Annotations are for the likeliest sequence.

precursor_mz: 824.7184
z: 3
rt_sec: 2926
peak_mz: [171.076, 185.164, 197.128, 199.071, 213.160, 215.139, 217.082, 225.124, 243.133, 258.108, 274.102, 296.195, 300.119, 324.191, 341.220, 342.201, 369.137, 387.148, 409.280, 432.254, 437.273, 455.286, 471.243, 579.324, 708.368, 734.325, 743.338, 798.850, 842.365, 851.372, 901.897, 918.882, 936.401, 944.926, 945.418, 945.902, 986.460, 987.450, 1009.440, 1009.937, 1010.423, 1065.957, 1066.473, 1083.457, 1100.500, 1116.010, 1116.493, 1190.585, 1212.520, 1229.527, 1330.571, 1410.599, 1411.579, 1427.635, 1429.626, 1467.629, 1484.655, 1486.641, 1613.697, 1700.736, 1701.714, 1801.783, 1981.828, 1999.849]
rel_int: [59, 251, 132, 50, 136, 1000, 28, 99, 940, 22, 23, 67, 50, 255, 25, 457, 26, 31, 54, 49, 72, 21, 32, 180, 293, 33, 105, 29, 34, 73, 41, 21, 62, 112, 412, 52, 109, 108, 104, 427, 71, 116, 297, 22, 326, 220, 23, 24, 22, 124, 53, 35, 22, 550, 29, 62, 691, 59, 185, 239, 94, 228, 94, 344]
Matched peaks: [(432.254, "y_3+"), (579.324, "y_4+"), (708.368, "y_5+"), (986.460, "y_7+"), (1100.500, "y_8+"), (1229.527, "y_9+"), (1330.571, "y_10+"), (1427.635, "y_11+"), (1484.655, "y_12+"), (1613.697, "y_13+"), (1700.736, "y_14+"), (1801.783, "y_15+"), (944.926, "y_16++"), (1009.440, "y_17++"), (1065.957, "y_18++"), (243.133, "b_2+"), (342.201, "b_3+"), (455.286, "b_4+"), (1083.457, "y_8-NH3+"), (1212.520, "y_9-NH3+"), (1410.599, "y_11-NH3+"), (1467.629, "y_12-NH3+"), (734.325, "y_12-NH3++"), (798.850, "y_13-NH3++"), (842.365, "y_14-NH3++"), (936.401, "y_16-NH3++"), (1999.849, "y_17-H2O+"), (225.124, "b_2-H2O+"), (324.191, "b_3-H2O+"), (437.273, "b_4-H2O+"), (215.139, "a_2+"), (185.164, "int(IV-CO)"), (199.071, "int(ES-H2O)"), (213.160, "int(IV)"), (217.082, "int(ES)"), (274.102, "int(SEG)")]
First choice: EIVIESTSEGPTENYDEFREK (confidence 0.99)
Modifications: none
Molecular formula: C106H162N26O42
Mass error: -0.3 ppm
Matched intensity: 73%
Backbone bonds with an ion: 16 of 20
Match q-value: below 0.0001
From protein: Cofilin (SMACR_12757, A0A8S9A0L3)
Residues: 18-38
Measured neutral mass: 2471.133 Da
Order not shown by the fragments: E1-I2, Y15-D16, R19-K21

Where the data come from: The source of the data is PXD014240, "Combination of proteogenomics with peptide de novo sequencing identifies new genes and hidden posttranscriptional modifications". This one is from Sordaria macrospora. Recorded for this sample: strain: R19027 (wild type); genotype: wild type; genome: PRJNA391581; material: mycelium; time: 7 days; medium: BMM liquid medium; method: trypsin digestion, pH 8. Protease used: trypsin.